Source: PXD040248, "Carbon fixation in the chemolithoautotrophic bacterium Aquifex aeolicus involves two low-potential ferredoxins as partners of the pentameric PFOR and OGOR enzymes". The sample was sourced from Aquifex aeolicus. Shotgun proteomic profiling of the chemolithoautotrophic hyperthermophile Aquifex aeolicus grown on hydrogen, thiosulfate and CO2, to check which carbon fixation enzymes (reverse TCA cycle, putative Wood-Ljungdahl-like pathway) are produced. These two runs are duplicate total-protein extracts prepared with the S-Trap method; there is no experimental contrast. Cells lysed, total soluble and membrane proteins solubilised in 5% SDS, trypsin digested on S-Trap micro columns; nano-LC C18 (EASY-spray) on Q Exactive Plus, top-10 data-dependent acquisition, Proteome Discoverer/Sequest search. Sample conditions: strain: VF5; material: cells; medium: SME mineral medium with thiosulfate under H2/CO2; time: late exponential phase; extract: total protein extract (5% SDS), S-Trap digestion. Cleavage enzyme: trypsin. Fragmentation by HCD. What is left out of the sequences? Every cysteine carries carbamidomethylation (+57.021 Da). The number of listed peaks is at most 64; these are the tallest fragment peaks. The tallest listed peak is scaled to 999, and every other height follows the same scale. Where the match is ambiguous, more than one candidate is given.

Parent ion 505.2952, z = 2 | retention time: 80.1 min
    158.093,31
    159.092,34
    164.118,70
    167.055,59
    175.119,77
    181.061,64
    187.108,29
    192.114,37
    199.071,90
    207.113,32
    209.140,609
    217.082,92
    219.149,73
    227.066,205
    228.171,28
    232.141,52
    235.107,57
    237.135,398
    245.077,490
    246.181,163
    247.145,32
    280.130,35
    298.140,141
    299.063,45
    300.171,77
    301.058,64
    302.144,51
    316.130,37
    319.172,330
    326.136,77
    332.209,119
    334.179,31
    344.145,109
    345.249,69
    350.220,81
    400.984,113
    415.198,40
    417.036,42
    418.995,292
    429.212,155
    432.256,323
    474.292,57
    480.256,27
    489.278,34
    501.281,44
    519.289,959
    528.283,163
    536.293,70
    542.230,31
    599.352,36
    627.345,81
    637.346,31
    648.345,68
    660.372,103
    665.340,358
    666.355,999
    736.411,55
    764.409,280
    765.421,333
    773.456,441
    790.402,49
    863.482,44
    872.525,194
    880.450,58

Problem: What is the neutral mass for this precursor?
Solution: That works out to 1008.576 Da: (m/z − 1.00728) × 2.

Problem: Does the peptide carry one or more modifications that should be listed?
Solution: No modifications to list.

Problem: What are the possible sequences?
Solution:
  HVLWEVVK (confidence 99%)

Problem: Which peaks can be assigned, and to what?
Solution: y2 +VK (246.181) | y3 +V (345.249) | y4 +E (474.292) | y5 +W (660.372) | y6 +L (773.456) | y7 +V (872.525) | b2 +HV (237.135) | b3 +L (350.220) | b4 +W (536.293) | b5 +E (665.340) | b6 +V (764.409) | b7 +V (863.482) | y2-H2O (228.171) | b3-H2O (332.209) | a2 (209.140) | a5 (637.346) | a6 (736.411) | internal-WEV (415.198) | internal-LWE (429.212) | internal-VLWE (528.283) | immonium W (159.092)

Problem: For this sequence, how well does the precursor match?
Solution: Expected m/z 505.2951; deviation +0.2 ppm.